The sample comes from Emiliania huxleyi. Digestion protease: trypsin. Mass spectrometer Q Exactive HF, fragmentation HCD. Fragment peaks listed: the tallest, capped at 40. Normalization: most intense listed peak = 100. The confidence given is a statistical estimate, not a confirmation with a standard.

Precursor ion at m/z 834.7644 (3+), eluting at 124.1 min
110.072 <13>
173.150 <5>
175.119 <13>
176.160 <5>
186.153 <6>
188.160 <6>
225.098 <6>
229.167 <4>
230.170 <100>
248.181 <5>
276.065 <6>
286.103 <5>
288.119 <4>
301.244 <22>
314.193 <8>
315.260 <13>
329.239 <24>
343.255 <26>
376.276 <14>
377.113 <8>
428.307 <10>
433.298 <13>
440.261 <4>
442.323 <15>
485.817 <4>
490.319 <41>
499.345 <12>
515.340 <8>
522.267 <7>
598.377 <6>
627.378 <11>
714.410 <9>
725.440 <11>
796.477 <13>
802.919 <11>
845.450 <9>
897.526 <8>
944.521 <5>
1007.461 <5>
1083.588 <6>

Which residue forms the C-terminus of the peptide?
Lysine, i.e. K.

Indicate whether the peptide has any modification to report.
Yes. Reportable: a TMT 6/10/11-plex tag on the N-terminus, carbamidomethylation on C11 and a TMT 6/10/11-plex tag on K20.

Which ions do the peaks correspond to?
376.276 → y1
433.298 → y2
490.319 → y3
627.378 → y4
314.193 → y4 2+
714.410 → y5
845.450 → y6
944.521 → y7
343.255 → b1
442.323 → b2
499.345 → b3
725.440 → b5
796.477 → b6
897.526 → b7
1083.588 → b9
315.260 → a1
225.098 → internal SH
276.065 → internal C[Carbamidomethyl]D
288.119 → internal TGE
377.113 → internal TC[Carbamidomethyl]D
110.072 → imm H
230.170 → tag ion

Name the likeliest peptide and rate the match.
1. [TMT6plex]-IVGPEATGETC[Carbamidomethyl]DVVMSHGGK[TMT6plex] (prob. 0.99)

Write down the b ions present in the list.
b1, b2, b3, b5, b6, b7 and b9.

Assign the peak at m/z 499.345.
The peak at m/z 499.345 is the ion b3, which here means the first 3 residues (IVG), charge 1+.

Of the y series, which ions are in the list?
y1, y2, y3, y4, y5, y6 and y7.

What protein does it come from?
ferredoxin--NADP(+) reductase (EMIHUDRAFT_361737, R1FYC1), residues 107 to 126; number of other genes with the same peptide: 2.